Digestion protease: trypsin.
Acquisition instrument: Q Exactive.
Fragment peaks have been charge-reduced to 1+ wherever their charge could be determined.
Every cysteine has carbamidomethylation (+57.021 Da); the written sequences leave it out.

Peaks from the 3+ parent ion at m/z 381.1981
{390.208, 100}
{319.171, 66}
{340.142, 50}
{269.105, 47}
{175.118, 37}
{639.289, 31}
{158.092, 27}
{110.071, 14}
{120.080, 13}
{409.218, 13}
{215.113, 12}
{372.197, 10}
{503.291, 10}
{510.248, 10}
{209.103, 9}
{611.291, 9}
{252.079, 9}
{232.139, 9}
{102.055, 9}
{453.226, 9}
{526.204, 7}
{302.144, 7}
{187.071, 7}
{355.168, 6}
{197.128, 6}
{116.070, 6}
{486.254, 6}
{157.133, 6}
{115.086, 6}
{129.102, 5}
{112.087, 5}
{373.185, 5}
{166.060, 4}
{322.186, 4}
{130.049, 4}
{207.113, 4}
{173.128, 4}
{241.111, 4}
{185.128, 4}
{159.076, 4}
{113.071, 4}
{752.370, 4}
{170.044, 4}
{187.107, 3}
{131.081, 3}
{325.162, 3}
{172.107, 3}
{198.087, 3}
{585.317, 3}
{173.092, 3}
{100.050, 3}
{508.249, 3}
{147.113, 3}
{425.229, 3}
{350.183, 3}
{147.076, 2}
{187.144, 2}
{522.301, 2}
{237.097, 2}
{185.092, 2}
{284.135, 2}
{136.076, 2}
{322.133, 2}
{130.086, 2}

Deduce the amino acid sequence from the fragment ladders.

The neutral mass calculated from the precursor m/z 381.1981 and charge 3+ is 1140.572 Da.

y series, C-terminal residue first, counted from water plus a proton (19.018):
y1 175.118: +156.100 = R
y2 232.139: +57.021 = G
y3 319.171: +87.032 = S
y4 390.208: +71.037 = A
y5 503.291: +113.083 = L/I
Last y ion to MH+: 638.29 = a gap, not read here

From a start of one proton (1.007), the b ions read from the N-terminal end:
b2 269.105: +268.098 = tentatively H + M, order unknown
b3 340.142: +71.037 = A
b4 453.226: +113.084 = L/I
b5 510.248: +57.022 = G
b6 639.289: +129.041 = E
b7 752.370: +113.081 = L/I

These steps get as far as {268.098}ALGELASGR, leaving the gaps open. Read L as L or I.

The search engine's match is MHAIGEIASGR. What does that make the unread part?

268.098: MH, 268.099 by calculation
Its calculated mass is 1140.571 Da, and the precursor gives 1140.572.

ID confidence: 99%
Peak assignments:
mz,ion
102.06,immonium E
110.07,immonium H
112.09,immonium R-NH3
131.08,int AS-CO
157.13,int AI-CO
158.09,y1-NH3
159.08,int AS
175.12,y1
185.13,int AI
187.07,int GE
209.10,int HA
215.11,y2-NH3
232.14,y2
241.11,a2
269.11,b2
302.14,y3-NH3
319.17,y3
322.13,b3-H2O
322.19,int HAI
340.14,b3
372.20,y4-H2O
373.19,y4-NH3
390.21,y4
425.23,a4
453.23,b4
503.29,y5
510.25,b5
611.29,a6
639.29,b6
752.37,b7